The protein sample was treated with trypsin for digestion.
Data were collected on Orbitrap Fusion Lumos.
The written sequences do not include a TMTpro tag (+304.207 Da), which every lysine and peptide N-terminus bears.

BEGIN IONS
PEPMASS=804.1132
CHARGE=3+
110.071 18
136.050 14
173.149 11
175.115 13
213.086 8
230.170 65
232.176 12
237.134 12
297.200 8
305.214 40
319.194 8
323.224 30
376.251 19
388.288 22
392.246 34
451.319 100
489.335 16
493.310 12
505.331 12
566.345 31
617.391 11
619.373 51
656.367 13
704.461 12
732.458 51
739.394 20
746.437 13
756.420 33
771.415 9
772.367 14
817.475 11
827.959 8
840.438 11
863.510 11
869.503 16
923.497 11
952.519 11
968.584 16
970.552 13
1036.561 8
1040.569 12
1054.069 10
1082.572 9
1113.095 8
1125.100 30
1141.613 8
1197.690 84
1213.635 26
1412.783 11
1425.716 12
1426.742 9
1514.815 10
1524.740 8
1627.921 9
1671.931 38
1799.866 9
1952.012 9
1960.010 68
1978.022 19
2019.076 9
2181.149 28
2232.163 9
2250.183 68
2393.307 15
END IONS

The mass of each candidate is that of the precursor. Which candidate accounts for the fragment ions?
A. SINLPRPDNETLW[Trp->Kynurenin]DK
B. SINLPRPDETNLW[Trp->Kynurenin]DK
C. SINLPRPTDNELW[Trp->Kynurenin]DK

Answer A: SINLPRPDNETLW[Trp->Kynurenin]DK. Matches among the b and y ions: 18 for A, 16 for B and 15 for C.

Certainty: very likely, 90%
Labelled peaks:
- y(1), 451.319
- y(2), 566.345
- y(3), 756.420
- y(4), 869.503
- y(5), 970.552
- y(7), 1213.635
- y(9), 1425.716
- y(14), 2019.076
- b(1), 392.246
- b(2), 505.331
- b(3), 619.373
- b(4), 732.458
- b(6)^2, 493.310
- b(8), 1197.690
- b(9)^2, 656.367
- b(11)^2, 771.415
- b(12)^2, 827.959
- b(14), 1960.010
- y(3)-17, 739.394
- y(6)-17, 1082.572
- b(6)-17, 968.584
- a(4), 704.461
- int(PD), 213.086
- cleaved tag, 305.214